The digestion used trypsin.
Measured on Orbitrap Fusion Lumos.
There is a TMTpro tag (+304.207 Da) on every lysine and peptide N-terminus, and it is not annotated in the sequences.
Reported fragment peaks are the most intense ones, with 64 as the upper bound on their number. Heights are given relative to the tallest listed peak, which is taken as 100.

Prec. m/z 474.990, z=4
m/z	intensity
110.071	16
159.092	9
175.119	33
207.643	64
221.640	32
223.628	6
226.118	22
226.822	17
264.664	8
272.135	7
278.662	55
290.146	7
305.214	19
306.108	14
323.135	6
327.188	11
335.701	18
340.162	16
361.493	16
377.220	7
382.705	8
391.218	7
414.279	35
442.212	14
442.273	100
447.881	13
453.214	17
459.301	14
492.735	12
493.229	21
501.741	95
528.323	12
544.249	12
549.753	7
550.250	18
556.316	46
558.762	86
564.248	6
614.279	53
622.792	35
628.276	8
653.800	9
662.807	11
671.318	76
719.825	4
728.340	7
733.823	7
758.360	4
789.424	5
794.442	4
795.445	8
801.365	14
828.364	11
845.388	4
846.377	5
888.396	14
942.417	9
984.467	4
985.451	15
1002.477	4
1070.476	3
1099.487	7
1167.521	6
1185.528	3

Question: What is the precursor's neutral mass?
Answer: 1895.931 Da, found by subtracting 1.00728 from the m/z and multiplying the difference by 4.

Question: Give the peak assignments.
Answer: [(175.119, "y1+"), (290.146, "y2+"), (223.628, "y3++"), (453.214, "y7++"), (1002.477, "y8+"), (501.741, "y8++"), (558.762, "y9++"), (622.792, "y10++"), (671.318, "y11++"), (447.881, "y11+++"), (728.340, "y12++"), (442.273, "b1+"), (221.640, "b1++"), (556.316, "b2+"), (278.662, "b2++"), (327.188, "b3++"), (391.218, "b4++"), (272.135, "y2-H2O+"), (544.249, "y4-NH3+"), (801.365, "y6-NH3+"), (888.396, "y7-NH3+"), (984.467, "y8-H2O+"), (985.451, "y8-NH3+"), (492.735, "y8-H2O++"), (493.229, "y8-NH3++"), (1099.487, "y9-NH3+"), (549.753, "y9-H2O++"), (550.250, "y9-NH3++"), (614.279, "y10-NH3++"), (662.807, "y11-NH3++"), (719.825, "y12-NH3++"), (382.705, "b4-NH3++"), (414.279, "a1+"), (528.323, "a2+"), (226.118, "internal PQ"), (340.162, "internal NPQ"), (442.212, "internal PSWA"), (110.071, "immonium H"), (159.092, "immonium W"), (305.214, "intact tag")]

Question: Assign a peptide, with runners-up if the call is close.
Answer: HNPQNPSWADRDR
Reliability: very high, 99%

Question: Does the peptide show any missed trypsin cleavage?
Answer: 1 skipped, after R11.

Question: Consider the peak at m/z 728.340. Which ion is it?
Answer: Identity of m/z 728.340: y12++ - the last 12 residues (NPQNPSWADRDR), charge 2+.

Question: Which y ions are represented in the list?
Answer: y1, y2, y3, y7, y8, y9, y10, y11 and y12.

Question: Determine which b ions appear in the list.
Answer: b1, b2, b3 and b4.